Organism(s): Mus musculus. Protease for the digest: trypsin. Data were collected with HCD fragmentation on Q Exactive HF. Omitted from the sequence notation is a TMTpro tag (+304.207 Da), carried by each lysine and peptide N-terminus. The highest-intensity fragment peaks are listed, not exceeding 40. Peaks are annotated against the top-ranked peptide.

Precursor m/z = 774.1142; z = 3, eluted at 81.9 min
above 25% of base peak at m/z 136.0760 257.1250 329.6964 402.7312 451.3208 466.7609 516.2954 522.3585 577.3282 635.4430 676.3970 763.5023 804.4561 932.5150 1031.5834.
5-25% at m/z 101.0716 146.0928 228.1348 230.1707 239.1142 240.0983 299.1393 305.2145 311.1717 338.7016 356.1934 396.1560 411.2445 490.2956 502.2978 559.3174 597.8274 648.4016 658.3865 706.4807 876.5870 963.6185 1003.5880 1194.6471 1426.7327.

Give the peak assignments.
101.0716 -> immonium Q, 136.0760 -> immonium Y, 228.1348 -> internal-VQ, 257.1250 -> internal-QQ, 305.2145 -> whole tag, 356.1934 -> internal-VQQ, 451.3208 -> y(1), 490.2956 -> b(2), 522.3585 -> y(2), 559.3174 -> b(3)-H2O, 577.3282 -> b(3), 635.4430 -> y(3), 648.4016 -> a(4), 658.3865 -> b(4)-H2O, 676.3970 -> b(4), 706.4807 -> y(4), 763.5023 -> y(5), 804.4561 -> b(5), 876.5870 -> y(6), 932.5150 -> b(6), 963.6185 -> y(7), 1003.5880 -> a(7), 1031.5834 -> b(7), 1194.6471 -> b(8), 1426.7327 -> b(10)-H2O

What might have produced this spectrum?
GQSVQQVYYSIGALAK (prob. 99%)

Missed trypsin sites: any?
Zero.

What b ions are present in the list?
b2, b3, b4, b5, b6, b7 and b8.